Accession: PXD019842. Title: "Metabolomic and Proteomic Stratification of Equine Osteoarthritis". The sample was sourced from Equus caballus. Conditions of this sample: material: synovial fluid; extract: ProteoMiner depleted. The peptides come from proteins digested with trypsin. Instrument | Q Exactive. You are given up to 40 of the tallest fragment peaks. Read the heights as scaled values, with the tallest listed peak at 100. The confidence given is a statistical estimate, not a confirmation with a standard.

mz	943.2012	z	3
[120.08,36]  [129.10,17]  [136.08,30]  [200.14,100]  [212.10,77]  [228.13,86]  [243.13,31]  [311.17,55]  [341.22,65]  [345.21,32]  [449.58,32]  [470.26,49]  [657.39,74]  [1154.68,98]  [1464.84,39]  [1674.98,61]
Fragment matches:
200.14  a2
1154.68  y11
228.13  b2
212.10  internal-PN
657.39  y6
341.22  b3
1674.98  y16
311.17  internal-PNV
470.26  b4
1464.84  y14
345.21  y3
243.13  internal-LE
129.10  y1-H2O
Peptide: NLLEISGPETVPLPNVPSISLPSKPTK
Est. probability: 0.90
Modifications: none
Elemental formula: C128H215N31O40
Precursor error: +2.7 ppm
Matched intensity: 89%
Bond coverage: 8 of 26
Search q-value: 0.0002
Protein match: Charged multivesicular body protein 4B (CHMP4B, F6V2B6)
Organism: Equus caballus
Observed mass: 2826.582 Da